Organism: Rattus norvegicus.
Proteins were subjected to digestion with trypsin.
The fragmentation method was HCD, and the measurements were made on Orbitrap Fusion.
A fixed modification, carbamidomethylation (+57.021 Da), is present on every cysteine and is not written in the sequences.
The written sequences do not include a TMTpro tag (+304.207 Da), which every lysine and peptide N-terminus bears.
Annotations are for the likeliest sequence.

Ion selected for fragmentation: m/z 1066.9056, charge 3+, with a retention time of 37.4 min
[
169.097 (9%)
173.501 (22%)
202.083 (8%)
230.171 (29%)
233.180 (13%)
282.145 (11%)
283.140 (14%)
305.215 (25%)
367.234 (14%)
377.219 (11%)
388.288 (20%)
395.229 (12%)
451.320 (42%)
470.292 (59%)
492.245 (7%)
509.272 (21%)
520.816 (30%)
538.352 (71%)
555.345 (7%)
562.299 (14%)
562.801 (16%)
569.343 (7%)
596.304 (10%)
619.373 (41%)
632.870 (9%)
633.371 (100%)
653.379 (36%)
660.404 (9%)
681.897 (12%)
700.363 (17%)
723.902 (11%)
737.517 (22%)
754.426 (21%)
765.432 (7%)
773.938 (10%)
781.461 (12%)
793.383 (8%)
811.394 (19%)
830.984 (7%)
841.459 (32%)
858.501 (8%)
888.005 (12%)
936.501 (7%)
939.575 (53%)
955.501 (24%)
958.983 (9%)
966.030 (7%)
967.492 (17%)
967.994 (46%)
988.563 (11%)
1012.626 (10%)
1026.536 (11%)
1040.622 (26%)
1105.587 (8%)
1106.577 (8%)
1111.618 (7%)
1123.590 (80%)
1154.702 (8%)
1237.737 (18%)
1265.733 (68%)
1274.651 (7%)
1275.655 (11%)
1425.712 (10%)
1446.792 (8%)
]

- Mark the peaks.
  int. PA = 169.10, int. NS = 202.08, int. PPS = 282.15, int. PAN = 283.14, whole tag = 305.22, int. PPSL = 395.23, y1 = 451.32, b3++ = 470.29, int. PPSLN = 509.27, b4++ = 520.82, y2 = 538.35, y8++ = 562.30, y8++ iso1 = 562.80, b5++ = 569.34, int. PPSLNS = 596.30, b6++ = 633.37, y3 = 653.38, b7++ = 681.90, b1 = 737.52, y4 = 754.43, b9-NH3++ = 765.43, b9++ = 773.94, y5 = 841.46, b3 = 939.58, y6 = 955.50, y16-NH3++ = 958.98, b13-NH3++ = 966.03, y16++ = 967.49, a4 = 1012.63, y7 = 1026.54, b4 = 1040.62, y8-H2O = 1105.59, y8 = 1123.59, a6 = 1237.74, b6 = 1265.73, y11 = 1425.71

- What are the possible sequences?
  #1 KSDTPQPPSLNSSQPANSTDSK (very high)